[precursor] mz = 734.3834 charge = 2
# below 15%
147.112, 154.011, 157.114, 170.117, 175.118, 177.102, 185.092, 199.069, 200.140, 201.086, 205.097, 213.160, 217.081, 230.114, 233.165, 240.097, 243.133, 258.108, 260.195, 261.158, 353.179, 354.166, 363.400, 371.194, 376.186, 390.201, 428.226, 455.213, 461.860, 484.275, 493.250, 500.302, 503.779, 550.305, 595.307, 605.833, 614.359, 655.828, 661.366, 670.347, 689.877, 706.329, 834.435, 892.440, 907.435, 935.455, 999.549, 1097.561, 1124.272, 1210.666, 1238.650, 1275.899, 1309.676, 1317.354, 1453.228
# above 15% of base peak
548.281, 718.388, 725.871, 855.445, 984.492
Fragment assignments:
m/z 175.118: y1 +R
m/z 548.281: y4 +PFE
m/z 661.366: y5 +L
m/z 718.388: y6 +G
m/z 855.445: y7 +H
m/z 428.226: y7++
m/z 984.492: y8 +E
m/z 1097.561: y9 +L
m/z 1210.666: y10 +L
m/z 605.833: y10++
m/z 670.347: y11++ +E
m/z 258.108: b2 +QE
m/z 371.194: b3 +L
m/z 484.275: b4 +L
m/z 240.097: b2-H2O
m/z 353.179: b3-H2O
m/z 354.166: b3-NH3
m/z 595.307: b5-H2O
m/z 230.114: a2
m/z 725.871: parent-NH3++
m/z 243.133: internal EL
Best candidate: QELLEHGLPFER (prob. 99%)
Mods: none
Formula: C66H102N18O20
Calculated monoisotopic mass: 1466.7518 Da
Share of listed intensity explained: 71%
Backbone bonds with an ion: 9 of 11
Residues the ladder does not order: P9-E11

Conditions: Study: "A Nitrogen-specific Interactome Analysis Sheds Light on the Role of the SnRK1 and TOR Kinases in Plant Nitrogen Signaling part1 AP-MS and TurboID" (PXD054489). Organism of origin: Arabidopsis thaliana. Sample details: strain: PSB-D cell culture; material: cell suspension culture cells. Proteins were subjected to digestion with trypsin. MS used: Q Exactive.